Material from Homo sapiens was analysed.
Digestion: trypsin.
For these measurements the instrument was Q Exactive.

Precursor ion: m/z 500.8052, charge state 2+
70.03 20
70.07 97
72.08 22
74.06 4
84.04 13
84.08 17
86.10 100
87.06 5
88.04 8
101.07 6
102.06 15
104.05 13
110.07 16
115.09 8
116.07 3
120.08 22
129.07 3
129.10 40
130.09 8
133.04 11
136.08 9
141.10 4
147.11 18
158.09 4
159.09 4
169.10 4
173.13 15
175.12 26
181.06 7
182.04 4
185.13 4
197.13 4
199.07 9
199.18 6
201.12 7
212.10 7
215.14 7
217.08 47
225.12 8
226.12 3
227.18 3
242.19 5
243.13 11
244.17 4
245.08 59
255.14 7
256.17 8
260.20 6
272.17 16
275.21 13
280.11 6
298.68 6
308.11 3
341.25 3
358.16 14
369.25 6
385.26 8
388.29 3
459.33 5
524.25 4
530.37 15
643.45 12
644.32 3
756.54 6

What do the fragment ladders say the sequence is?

Taking the precursor at m/z 500.8052 with its charge of 2+, we get a neutral mass of 999.596 Da.

For the y series, read from the C-terminus and start from water plus a proton (19.018):
y1 147.11: +128.09 = K
y2 275.21: +128.10 = K
y3 388.29: +113.08 = L/I
y4 459.33: +71.04 = A
y5 530.37: +71.04 = A
y6 643.45: +113.08 = L/I
End of the y ladder to MH+: 357.15 = an open gap

Series: b; read from: N-terminus; start: a proton (1.007):
b2 245.08: +244.07 = possibly D + E, or M(+15.99) + P (order not shown)
b3 358.16: +113.08 = L/I

Result: [244.07]LLAALKK, incomplete where a mass is shown. Each L may be isoleucine.

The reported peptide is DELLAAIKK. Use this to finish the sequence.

244.07 Da is DE, whose residues add up to 244.070.
Whole peptide: calculated 999.596 Da, measured 999.596.

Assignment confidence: 0.99
Fragment ions:
147.11 y1
275.21 y2
388.29 y3
459.33 y4
530.37 y5
643.45 y6
245.08 b2
358.16 b3
129.10 y1-H2O
130.09 y1-NH3
88.04 a1
217.08 a2
256.17 internal LAA
369.25 internal LLAA
84.04 immonium E-H2O
84.08 immonium K-NH3
86.10 immonium L/I
102.06 immonium E